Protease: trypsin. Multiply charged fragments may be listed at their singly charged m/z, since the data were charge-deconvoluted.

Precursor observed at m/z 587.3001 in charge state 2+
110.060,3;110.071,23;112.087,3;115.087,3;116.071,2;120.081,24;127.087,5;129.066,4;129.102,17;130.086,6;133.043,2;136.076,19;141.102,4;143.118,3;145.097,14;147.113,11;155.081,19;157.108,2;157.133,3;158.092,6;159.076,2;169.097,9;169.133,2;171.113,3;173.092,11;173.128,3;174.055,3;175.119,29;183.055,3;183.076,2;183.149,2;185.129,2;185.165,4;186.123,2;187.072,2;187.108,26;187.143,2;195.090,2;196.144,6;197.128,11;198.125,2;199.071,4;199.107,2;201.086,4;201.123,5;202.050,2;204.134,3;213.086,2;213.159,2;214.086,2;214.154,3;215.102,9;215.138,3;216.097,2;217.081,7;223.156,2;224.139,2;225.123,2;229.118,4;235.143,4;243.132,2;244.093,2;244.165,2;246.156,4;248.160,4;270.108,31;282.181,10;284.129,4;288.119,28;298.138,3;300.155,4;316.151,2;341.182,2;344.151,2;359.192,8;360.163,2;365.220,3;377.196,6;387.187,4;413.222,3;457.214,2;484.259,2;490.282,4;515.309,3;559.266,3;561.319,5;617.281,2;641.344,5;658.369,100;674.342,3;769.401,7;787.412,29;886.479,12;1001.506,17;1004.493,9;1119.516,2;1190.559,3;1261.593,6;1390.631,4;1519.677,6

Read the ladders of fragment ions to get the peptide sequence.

The precursor is at m/z 587.3001, its charge is 2+, and its neutral mass is 1172.586 Da.

Reading the y ions from the C-terminus, with water plus a proton (19.018) as the start:
y1 175.119: +156.101 = R
y2 246.156: +71.037 = A
y3 377.196: +131.040 = M
y4 490.282: +113.086 = L/I
y5 561.319: +71.037 = A
y6 658.369: +97.050 = P
y7 787.412: +129.043 = E
y8 886.479: +99.067 = V
y9 1001.506: +115.027 = D
Subtracting the last y ion from MH+: 172.09 = a gap that may be A + T (this step gives no order)

b series | from N-terminus | start H+ (1.007):
b2 173.092: +172.085 = a gap that may be A + T (this step gives no order)
b3 288.119: +115.027 = D
b4 387.187: +99.068 = V

Together the steps give <gap 172.085>DVEPALMAR, with each open stretch written as its mass. Any L could be I.

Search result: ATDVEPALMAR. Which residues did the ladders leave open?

AT weighs 172.085, for the gap of 172.085.
Peptide mass: 1172.586 Da (calculated).

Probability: 99%
Fragment assignments:
- imm. R-NH3, 112.09
- internal PA-CO, 141.10
- a2, 145.10
- b2-H2O, 155.08
- y1-H2O, 157.11
- internal AL-CO, 157.13
- y1-NH3, 158.09
- internal PA, 169.10
- b2, 173.09
- y1, 175.12
- internal AL, 185.13
- internal DV-CO, 187.11
- internal TD-H2O, 199.07
- internal VE-CO, 201.12
- internal DV, 215.10
- internal TD, 217.08
- internal VE, 229.12
- y2, 246.16
- b3-H2O, 270.11
- internal PAL, 282.18
- b3, 288.12
- internal EPA, 298.14
- internal TDV, 316.15
- a4, 359.19
- y3, 377.20
- b4, 387.19
- internal PALM, 413.22
- internal PALMA, 484.26
- y4, 490.28
- y5, 561.32
- y6-NH3, 641.34
- y6, 658.37
- y7-H2O, 769.40
- y7, 787.41
- y8, 886.48
- y9, 1001.51